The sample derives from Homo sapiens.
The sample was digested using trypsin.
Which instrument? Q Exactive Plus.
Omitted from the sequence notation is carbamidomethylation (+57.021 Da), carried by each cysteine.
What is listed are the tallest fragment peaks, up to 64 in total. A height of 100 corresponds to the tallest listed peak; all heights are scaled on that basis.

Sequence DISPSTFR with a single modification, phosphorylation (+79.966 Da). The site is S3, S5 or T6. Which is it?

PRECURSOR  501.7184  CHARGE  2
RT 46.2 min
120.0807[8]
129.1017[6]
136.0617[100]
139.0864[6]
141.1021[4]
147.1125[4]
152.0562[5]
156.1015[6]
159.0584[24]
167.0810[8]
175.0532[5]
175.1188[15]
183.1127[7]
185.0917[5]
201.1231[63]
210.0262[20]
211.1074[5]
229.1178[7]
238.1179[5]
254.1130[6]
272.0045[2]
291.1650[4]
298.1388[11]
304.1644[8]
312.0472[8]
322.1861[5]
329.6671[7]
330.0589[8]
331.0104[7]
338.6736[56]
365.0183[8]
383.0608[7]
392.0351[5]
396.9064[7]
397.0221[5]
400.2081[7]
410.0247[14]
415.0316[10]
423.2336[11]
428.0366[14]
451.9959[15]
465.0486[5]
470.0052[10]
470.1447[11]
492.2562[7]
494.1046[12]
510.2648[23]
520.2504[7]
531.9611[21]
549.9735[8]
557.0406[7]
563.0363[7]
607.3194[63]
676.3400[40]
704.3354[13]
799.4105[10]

Take y5++ at 304.1644, y4 at 510.2648 and y5 at 607.3194: this evidence fits S3 and not S5. The observation of y3 at 423.2336, y4 at 510.2648 and y5 at 607.3194 is consistent with S3 and inconsistent with T6. Assigned site S3: DIS[Phospho]PSTFR.

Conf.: 99%
Fragment matches:
F immonium	120.0807
internal PS-H2O	167.0810
y1	175.1188
internal PS	185.0917
a2	201.1231
b2-H2O	211.1074
b2	229.1178
b3-H3PO4	298.1388
y5++	304.1644
y2	322.1861
y6-H3PO4++	338.6736
y3	423.2336
y4-H2O	492.2562
y4	510.2648
y5	607.3194
y6-H3PO4	676.3400